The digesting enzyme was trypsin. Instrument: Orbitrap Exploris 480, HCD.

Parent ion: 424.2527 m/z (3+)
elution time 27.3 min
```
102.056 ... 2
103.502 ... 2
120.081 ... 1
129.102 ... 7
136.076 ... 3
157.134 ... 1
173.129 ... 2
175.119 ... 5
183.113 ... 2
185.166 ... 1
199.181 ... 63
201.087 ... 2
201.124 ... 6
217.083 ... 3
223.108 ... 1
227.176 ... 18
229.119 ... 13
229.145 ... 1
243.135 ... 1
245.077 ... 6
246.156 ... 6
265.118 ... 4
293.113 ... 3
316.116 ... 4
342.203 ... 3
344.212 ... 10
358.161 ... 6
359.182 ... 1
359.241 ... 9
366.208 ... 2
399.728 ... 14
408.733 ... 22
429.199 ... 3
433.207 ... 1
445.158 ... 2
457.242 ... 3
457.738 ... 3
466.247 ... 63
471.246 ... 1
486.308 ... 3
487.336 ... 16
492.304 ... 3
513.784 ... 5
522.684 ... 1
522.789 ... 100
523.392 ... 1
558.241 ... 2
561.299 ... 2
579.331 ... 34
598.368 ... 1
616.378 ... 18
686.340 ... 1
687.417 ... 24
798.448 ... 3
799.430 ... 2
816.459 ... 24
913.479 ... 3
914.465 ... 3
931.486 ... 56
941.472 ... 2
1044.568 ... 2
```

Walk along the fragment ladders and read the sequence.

For the precursor at m/z 424.2527 in charge state 3+, the neutral mass is 1269.736 Da.

y-ion series, C-terminus onward, starting at 19.018 (water plus a proton):
y1 175.119: +156.101 = R
y2 246.156: +71.037 = A
y3 359.241: +113.085 = L/I
y4 487.336: +128.095 = K
y5 616.378: +129.042 = E
y6 687.417: +71.039 = A
y7 816.459: +129.042 = E
y8 931.486: +115.027 = D
y9 1044.568: +113.082 = L/I
Final y -> MH+: 226.18 = tentatively L/I + L/I

What the steps support is <gap 226.18>LDEAEKLAR; they leave the rest open. L = Leu or Ile.

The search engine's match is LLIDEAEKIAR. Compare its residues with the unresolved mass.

Gap 226.18 -> LL (226.168)
Calculated mass 1269.729 Da; observed 1269.736 Da.

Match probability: 99%
Interpreted peaks:
E immonium: 102.056
y1: 175.119
a2: 199.181
internal EA: 201.087
internal ID-CO: 201.124
internal DE-CO: 217.083
b2: 227.176
internal ID: 229.119
internal DE: 245.077
y2: 246.156
internal DEA: 316.116
internal LID: 342.203
y6++: 344.212
internal IDE: 358.161
y3: 359.241
y7-H2O++: 399.728
y7++: 408.733
internal IDEA: 429.199
internal DEAE: 445.158
y8-H2O++: 457.242
y8-NH3++: 457.738
y8++: 466.247
internal LIDE: 471.246
y4: 487.336
y9-H2O++: 513.784
y9++: 522.789
y10++: 579.331
y5-H2O: 598.368
y5: 616.378
y6: 687.417
y7-H2O: 798.448
y7-NH3: 799.430
y7: 816.459
y8-H2O: 913.479
y8-NH3: 914.465
y8: 931.486
y9: 1044.568